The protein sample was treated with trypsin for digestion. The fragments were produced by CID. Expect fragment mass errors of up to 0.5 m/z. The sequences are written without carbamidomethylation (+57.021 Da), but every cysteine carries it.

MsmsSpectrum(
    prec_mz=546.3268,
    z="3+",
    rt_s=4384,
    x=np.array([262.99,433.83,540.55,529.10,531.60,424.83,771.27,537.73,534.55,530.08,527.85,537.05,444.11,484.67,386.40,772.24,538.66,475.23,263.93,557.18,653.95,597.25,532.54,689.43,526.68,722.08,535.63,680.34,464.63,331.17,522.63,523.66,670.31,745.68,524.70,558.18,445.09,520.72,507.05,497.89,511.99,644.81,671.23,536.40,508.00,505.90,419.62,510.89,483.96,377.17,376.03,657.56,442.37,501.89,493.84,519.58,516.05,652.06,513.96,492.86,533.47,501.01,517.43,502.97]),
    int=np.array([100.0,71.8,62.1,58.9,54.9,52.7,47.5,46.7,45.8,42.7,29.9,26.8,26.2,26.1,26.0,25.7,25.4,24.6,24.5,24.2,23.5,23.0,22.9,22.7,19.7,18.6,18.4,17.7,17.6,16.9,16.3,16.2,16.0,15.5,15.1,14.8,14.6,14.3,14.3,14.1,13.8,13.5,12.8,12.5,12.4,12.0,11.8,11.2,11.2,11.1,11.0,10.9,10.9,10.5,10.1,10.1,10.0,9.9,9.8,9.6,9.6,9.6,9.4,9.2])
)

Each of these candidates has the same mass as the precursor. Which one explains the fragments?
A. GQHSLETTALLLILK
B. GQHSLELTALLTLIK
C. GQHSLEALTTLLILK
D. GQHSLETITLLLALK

Candidate D.

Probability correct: 0.99
Peak assignments:
- 331.17: y3
- 377.17: b7 2+ or y7-H2O 2+
- 386.40: y7 2+
- 433.83: b8 2+
- 444.11: y4
- 531.60: b10-H2O 2+
- 557.18: y5
- 597.25: b11 2+
- 652.06: b6
- 653.95: b12 2+
- 670.31: y6
- 689.43: b13 2+
- 771.27: y7
- 772.24: y7 isotope